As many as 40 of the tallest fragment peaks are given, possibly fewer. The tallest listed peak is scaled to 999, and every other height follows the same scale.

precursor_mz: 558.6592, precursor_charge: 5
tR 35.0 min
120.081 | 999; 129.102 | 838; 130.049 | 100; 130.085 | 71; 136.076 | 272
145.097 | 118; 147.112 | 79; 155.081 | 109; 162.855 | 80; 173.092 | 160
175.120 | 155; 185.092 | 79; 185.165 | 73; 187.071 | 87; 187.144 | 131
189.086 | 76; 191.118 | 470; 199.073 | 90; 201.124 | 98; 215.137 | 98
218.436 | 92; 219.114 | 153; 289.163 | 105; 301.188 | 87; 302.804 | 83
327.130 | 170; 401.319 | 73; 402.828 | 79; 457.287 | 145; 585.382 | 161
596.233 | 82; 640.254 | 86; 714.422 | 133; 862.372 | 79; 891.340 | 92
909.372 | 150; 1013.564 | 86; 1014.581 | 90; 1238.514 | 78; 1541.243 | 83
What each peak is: 120.081 = imm F, 129.102 = y1-H2O, 191.118 = a2, 136.076 = imm Y, 327.130 = int(PND), 585.382 = y5, 219.114 = b2, 457.287 = y4, 714.422 = y6, 155.081 = int(PG), 187.071 = int(GE), 301.188 = y3, 1013.564 = y9, 147.112 = y1, 130.085 = y1-NH3
Candidates:
1. AFAEEHEYDTEPNDQGEIEKRPGK	probable
Modified residues: none | Elemental formula: C119H177N33O45 | Mass error: +0.7 ppm | Cleavages seen: 7 of 23

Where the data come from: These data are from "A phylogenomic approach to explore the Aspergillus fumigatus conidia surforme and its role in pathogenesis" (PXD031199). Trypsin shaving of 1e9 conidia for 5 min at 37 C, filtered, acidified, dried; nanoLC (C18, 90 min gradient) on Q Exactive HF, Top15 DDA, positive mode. Recorded for this sample: material: conidial surface peptides (trypsin shaving); medium: potato dextrose agar. The peptides result from digestion with trypsin. Instrument for these spectra: Q Exactive HF.